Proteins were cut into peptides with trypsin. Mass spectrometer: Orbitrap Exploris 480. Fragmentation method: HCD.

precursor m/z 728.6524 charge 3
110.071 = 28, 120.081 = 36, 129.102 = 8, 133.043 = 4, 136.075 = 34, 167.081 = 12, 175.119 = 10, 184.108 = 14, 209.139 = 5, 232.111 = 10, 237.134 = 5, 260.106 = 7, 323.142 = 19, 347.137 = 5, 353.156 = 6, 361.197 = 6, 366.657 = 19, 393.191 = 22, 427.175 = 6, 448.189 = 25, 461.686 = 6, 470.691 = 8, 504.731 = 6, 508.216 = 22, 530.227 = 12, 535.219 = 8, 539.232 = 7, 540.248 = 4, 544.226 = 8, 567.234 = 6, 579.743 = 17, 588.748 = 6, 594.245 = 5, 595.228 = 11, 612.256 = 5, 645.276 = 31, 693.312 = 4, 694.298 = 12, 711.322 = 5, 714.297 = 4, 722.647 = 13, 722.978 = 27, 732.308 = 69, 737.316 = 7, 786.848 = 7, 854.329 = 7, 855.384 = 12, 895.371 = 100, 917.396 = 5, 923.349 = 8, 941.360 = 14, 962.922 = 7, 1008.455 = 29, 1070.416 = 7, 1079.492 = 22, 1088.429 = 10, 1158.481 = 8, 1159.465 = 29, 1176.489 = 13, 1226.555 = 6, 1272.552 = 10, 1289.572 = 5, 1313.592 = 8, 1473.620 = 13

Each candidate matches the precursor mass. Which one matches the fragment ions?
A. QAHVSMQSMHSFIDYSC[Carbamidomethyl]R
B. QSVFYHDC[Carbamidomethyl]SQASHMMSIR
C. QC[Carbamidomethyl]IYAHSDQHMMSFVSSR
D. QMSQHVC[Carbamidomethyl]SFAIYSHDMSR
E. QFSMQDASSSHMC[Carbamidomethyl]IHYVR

D = QMSQHVC[Carbamidomethyl]SFAIYSHDMSR. Compare the matched b and y ions: 1 for A, 1 for B, 1 for C, 27 for D and 3 for E.

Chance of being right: 0.99
Peak annotations: 175.12 = y1; 393.19 = y3; 508.22 = y4; 645.28 = y5; 323.14 = y5++; 732.31 = y6; 366.66 = y6++; 895.37 = y7; 448.19 = y7++; 1008.46 = y8; 504.73 = y8++; 1079.49 = y9; 540.25 = y9++; 1226.56 = y10; 1313.59 = y11; 1473.62 = y12; 737.32 = y12++; 786.85 = y13++; 855.38 = y14++; 962.92 = y16++; 260.11 = b2; 347.14 = b3; 612.26 = b5; 711.32 = b6; 1176.49 = b10; 588.75 = b10++; 1289.57 = b11; 714.30 = y6-H2O; 594.25 = b5-H2O; 595.23 = b5-NH3; 693.31 = b6-H2O; 694.30 = b6-NH3; 854.33 = b7-NH3; 427.18 = b7-H2O++; 941.36 = b8-NH3; 470.69 = b8-H2O++; 1088.43 = b9-NH3; 544.23 = b9-H2O++; 1158.48 = b10-H2O; 1159.47 = b10-NH3; 579.74 = b10-H2O++; 1272.55 = b11-NH3; 232.11 = a2; 722.65 = parent-H2O+++; 722.98 = parent-NH3+++; 209.14 = internal HV-CO; 237.13 = internal HV; 353.16 = internal SQH; 110.07 = immonium H; 120.08 = immonium F; 133.04 = immonium C(cam); 136.08 = immonium Y